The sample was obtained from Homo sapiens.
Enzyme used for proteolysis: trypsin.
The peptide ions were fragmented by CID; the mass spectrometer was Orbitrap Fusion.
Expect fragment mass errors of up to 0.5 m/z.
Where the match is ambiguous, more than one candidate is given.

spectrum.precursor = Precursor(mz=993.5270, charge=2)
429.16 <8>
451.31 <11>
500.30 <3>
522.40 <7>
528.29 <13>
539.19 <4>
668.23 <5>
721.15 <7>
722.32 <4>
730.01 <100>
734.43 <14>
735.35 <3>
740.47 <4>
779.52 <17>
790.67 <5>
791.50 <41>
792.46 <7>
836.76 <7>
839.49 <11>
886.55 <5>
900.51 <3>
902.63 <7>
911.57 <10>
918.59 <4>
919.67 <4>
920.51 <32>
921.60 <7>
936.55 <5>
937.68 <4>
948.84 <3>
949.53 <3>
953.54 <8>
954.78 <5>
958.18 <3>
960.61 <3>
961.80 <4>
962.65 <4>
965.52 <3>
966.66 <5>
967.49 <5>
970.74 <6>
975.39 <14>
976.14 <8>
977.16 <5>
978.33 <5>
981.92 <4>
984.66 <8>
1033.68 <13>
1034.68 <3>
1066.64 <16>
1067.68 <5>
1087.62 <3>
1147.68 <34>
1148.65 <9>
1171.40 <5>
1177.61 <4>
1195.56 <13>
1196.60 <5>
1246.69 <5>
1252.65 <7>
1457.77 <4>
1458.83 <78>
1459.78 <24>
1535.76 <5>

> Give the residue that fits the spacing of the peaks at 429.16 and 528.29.
gap=99.13; residue=valine (V); residue mass=99.07

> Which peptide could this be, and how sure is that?
VDVDVPDVNIEGPDAK(tmtpro) [99%]

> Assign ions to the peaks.
451.31 [y1] | 522.40 [y2] | 734.43 [y4] | 791.50 [y5] | 920.51 [y6] | 1033.68 [y7] | 1147.68 [y8] | 1246.69 [y9] | 1458.83 [y11] | 730.01 [y11(2+)] | 779.52 [y12(2+)] | 886.55 [y14(2+)] | 429.16 [b4] | 528.29 [b5] | 740.47 [b7] | 839.49 [b8] | 953.54 [b9] | 1066.64 [b10] | 1195.56 [b11] | 1252.65 [b12] | 1535.76 [b15] | 902.63 [y6-H2O] | 936.55 [b9-NH3] | 1177.61 [b11-H2O] | 500.30 [a5] | 984.66 [parent-H2O(2+)] | 735.35 [y4 isotope] | 792.46 [y5 isotope] | 921.60 [y6 isotope] | 937.68 [b9-NH3 isotope] | 1034.68 [y7 isotope] | 1067.68 [b10 isotope] | 1148.65 [y8 isotope] | 1196.60 [b11 isotope] | 1459.78 [y11 isotope]